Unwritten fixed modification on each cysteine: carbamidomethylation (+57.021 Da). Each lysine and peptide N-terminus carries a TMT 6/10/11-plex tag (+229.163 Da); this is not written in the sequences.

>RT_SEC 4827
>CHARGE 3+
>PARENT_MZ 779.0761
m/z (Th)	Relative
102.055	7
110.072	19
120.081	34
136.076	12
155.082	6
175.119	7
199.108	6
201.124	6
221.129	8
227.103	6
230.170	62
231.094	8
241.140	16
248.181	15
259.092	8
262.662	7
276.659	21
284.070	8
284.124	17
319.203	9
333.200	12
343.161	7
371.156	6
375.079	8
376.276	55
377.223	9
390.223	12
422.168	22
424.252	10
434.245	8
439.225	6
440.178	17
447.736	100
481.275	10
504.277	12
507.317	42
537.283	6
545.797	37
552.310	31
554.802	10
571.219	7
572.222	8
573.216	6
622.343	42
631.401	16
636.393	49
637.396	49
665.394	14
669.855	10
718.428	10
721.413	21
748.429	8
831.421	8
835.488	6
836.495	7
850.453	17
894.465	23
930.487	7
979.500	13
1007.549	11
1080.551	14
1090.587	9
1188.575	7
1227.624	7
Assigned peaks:
ion	m/z
y1	376.276
y2	507.317
y3	622.343
y4	721.413
y5	850.453
y6	979.500
y7	1080.551
y8	1227.624
b2	424.252
b3	481.275
b3 2+	241.140
b4	552.310
b4 2+	276.659
b5	665.394
b5 2+	333.200
b6 2+	390.223
b7	894.465
b7 2+	447.736
b8	1007.549
b8 2+	504.277
b9 2+	554.802
b7-NH3 2+	439.225
b9-H2O	1090.587
b9-H2O 2+	545.797
b11-H2O 2+	669.855
a5	637.396
internal-EE	259.092
internal-IND	343.161
imm E	102.055
imm H	110.072
imm F	120.081
whole tag	230.170
Best match: GHGAINDLTFTEEVDMK, probability 99%
Backbone bonds with an ion: 15 of 16 | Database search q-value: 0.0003 | Protein: Inter-alpha-trypsin inhibitor heavy chain H3 (ITIH3, A0ABI8ADJ3) | Location: 514-530 | Organism: Felis catus | Neutral mass: 2334.206 Da | Residues the ladder does not order: G1-H2

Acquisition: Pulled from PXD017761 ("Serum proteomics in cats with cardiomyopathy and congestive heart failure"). Sampled organism(s): Felis catus. The protease used was trypsin. Source instrument: Q Exactive.